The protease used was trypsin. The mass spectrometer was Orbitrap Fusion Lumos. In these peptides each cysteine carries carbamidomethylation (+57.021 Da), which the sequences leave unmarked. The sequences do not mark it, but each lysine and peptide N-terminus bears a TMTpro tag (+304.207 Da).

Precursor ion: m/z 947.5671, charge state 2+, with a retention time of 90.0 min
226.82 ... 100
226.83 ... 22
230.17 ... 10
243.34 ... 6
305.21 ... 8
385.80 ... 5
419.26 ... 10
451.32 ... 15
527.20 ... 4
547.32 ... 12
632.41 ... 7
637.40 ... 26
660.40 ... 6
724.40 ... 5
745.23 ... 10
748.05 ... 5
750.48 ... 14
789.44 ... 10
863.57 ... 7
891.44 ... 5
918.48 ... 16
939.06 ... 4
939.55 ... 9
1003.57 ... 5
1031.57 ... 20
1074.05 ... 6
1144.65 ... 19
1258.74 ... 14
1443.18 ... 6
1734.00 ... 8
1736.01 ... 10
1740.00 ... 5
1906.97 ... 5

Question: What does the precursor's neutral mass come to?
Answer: The expression (m/z − 1.00728) × 2 evaluates to 1893.120 Da.

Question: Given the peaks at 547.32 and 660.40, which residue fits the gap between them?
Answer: Between the peaks lies a gap of 113.08, matching leucine or isoleucine (L/I), for which the residue mass is 113.08.

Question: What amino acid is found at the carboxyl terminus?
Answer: It is lysine (K).

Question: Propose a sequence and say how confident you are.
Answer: NQLEELLIWK (confidence 99%)

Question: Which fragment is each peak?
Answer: 305.21 [cleaved tag] | 419.26 [b(1)] | 451.32 [y(1)] | 547.32 [b(2)] | 637.40 [y(2)] | 660.40 [b(3)] | 750.48 [y(3)] | 789.44 [b(4)] | 863.57 [y(4)] | 918.48 [b(5)] | 939.06 [parent-NH3++] | 939.55 [parent-NH3++ isotope] | 1003.57 [a(6)] | 1031.57 [b(6)] | 1144.65 [b(7)]

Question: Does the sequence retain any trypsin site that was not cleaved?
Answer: None were missed.

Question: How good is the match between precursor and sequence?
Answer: m/z calculated: 947.5683. Resulting error: -1.3 ppm.

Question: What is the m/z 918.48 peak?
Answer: The peak at m/z 918.48 is b(5): the first 5 residues (NQLEE), charge 1+.

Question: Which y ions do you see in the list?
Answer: y1, y2, y3 and y4.